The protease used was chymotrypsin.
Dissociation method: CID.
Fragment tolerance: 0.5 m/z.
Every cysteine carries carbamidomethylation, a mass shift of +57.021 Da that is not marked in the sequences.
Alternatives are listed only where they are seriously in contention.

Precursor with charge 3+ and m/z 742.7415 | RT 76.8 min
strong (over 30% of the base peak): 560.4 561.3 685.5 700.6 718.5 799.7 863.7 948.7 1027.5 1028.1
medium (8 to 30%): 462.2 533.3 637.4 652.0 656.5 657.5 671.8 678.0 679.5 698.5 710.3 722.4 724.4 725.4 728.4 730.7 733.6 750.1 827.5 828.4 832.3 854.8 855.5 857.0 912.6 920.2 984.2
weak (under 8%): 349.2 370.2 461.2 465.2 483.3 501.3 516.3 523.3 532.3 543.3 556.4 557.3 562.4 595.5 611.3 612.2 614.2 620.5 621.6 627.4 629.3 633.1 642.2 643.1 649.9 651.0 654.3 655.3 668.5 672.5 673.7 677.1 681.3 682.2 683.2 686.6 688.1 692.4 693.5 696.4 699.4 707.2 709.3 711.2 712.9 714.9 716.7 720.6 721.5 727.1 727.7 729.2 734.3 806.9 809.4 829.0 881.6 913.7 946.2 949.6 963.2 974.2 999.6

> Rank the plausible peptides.
TASAGIQVVGDDLTVTNPKRIA
Reliability: 99%

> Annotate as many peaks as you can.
[(501.3, "b6"), (629.3, "b7"), (671.8, "y12++"), (685.5, "y20+++"), (698.5, "y6"), (699.4, "y6 iso1"), (700.6, "y13++"), (728.4, "b8"), (750.1, "y14++"), (799.7, "y7 or y15++"), (827.5, "b9"), (828.4, "b9 iso1"), (854.8, "y16-H2O++"), (863.7, "y16++"), (920.2, "y17++"), (948.7, "y18++"), (984.2, "y19++"), (1027.5, "y20++")]